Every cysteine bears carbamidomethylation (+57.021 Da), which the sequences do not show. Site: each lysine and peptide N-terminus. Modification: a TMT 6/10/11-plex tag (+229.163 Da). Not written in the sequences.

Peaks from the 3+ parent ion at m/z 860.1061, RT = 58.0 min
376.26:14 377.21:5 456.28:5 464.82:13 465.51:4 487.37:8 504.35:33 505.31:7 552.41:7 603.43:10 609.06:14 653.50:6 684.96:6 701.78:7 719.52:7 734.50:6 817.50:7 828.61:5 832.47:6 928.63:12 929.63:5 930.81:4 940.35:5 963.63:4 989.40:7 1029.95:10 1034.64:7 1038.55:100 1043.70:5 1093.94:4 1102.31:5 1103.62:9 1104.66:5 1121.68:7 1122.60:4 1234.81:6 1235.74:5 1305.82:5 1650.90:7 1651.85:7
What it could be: {"FGVSVEDASLADDDPNNVQK": 0.99}
PTMs: only the fixed ones | Formula: C105[13C]8H178N26[15N]2O40 | Calculated mass: 2577.2964 Da | Precursor error: +0.0 ppm | Bond coverage: 11 of 19 | Protein's organism: Pelagomonas calceolata | Measured neutral mass: 2577.296 Da | Residues the ladder does not order: F1-V5, E6-D7, P15-N17
Fragment matches: y2 504.35, b10-18^2 609.06, y1 376.26, y6^2 464.82, y6 928.63, y3 603.43, b9-18 1103.62, y2-17 487.37, b14 1650.90, y2 M+1 505.31, b8 1034.64, b14 M+1 1651.85, b5 719.52, b9 1121.68, b11^2 653.50, b10 1234.81, b11 1305.82, y6 M+1 929.63, y7 1043.70, b10 M+1 1235.74, b9-18 M+1 1104.66, b7 963.63, b9 M+1 1122.60

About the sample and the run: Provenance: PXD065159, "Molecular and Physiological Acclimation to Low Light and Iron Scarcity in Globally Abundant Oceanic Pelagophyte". Source species: Pelagomonas calceolata. Sample conditions: strain: CCMP1756; material: cells; medium: Aquil synthetic seawater; mixed conditions: iron replete, deplete and resupply at high and low light, day and night, plus pooled reference; fraction: 4. Proteolysis: trypsin. MS instrument: LTQ Orbitrap Velos | fragmentation: CID. Fragment tolerance: 0.5 m/z.